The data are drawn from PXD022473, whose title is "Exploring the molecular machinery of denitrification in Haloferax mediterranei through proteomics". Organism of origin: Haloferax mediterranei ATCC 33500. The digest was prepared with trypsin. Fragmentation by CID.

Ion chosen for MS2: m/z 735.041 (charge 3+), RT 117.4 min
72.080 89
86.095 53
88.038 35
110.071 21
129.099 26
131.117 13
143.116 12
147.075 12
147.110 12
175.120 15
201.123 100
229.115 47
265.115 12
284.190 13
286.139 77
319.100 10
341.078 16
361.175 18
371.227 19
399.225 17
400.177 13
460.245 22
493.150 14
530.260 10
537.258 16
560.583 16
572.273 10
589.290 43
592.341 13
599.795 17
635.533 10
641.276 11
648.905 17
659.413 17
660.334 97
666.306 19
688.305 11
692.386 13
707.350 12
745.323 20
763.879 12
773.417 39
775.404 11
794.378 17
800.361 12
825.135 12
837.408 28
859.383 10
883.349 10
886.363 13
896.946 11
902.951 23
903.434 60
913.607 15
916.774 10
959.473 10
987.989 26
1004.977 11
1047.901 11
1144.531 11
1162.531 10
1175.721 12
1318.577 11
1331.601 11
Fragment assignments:
y1 175.120
y3 361.175
y4 460.245
y5 589.290
y6 660.334
y7 773.417
y13++ 707.350
y14++ 763.879
y15++ 837.408
y16++ 902.951
y17++ 959.473
y18++ 987.989
b2 229.115
b3 286.139
b4 399.225
b5 530.260
b10++ 572.273
b12 1331.601
b12++ 666.306
a1 88.038
a2 201.123
a4 371.227
imm. V 72.080
imm. L/I 86.095
imm. H 110.071
Peptide matches: {"DLGIMFITHDMGVIAEVADR": "99%"}
Backbone bonds with an ion: 14 of 19
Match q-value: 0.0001
Protein match: Nickel import system ATP-binding protein NikD (oppD2, I3R0P3)
Species: Haloferax mediterranei
Neutral mass: 2202.101 Da